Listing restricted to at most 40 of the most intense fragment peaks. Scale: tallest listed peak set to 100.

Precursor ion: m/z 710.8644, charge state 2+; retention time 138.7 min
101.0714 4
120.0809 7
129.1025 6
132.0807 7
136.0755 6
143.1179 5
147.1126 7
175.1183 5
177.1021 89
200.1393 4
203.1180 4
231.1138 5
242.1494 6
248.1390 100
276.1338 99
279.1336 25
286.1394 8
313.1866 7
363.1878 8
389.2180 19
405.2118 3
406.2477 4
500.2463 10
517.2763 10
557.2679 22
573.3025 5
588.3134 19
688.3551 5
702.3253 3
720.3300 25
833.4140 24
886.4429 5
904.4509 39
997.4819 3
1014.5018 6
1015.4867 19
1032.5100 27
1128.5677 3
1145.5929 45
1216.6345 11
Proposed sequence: (cam)-FALQALYGHSEK - 0.85; none of these - 0.15
PTMs: carbamidomethylation on the N-terminus; Molecular formula: C65H97N17O19; Theoretical neutral mass: 1419.7147 Da; Error: -0.3 ppm; Bonds covered: 10 of 11; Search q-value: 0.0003; Observed mass: 1419.714 Da; Residues whose order the peaks leave open: S10-E11
Matched peaks: y1 at 147.11 | y3 at 363.19 | y4 at 500.25 | y5 at 557.27 | y6 at 720.33 | y7 at 833.41 | y8 at 904.45 | y9 at 1032.51 | y10²⁺ at 573.30 | y11 at 1216.63 | b2 at 276.13 | b3 at 389.22 | b4 at 517.28 | b5 at 588.31 | y1-H2O at 129.10 | y6-H2O at 702.33 | y8-H2O at 886.44 | y9-H2O at 1014.50 | y9-NH3 at 1015.49 | a1 at 177.10 | a2 at 248.14 | LQ internal at 242.15 | ALQ internal at 313.19 | ALYG internal at 405.21 | imm(Q) at 101.07 | imm(F) at 120.08 | imm(Y) at 136.08

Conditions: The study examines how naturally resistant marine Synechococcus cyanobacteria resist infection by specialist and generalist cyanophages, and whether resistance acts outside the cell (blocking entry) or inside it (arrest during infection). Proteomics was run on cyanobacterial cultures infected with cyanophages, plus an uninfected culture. Experimental condition: organism: Synechococcus; treatment: cyanophage infection. The proteins were cleaved with trypsin. Measured on Q Exactive (HCD).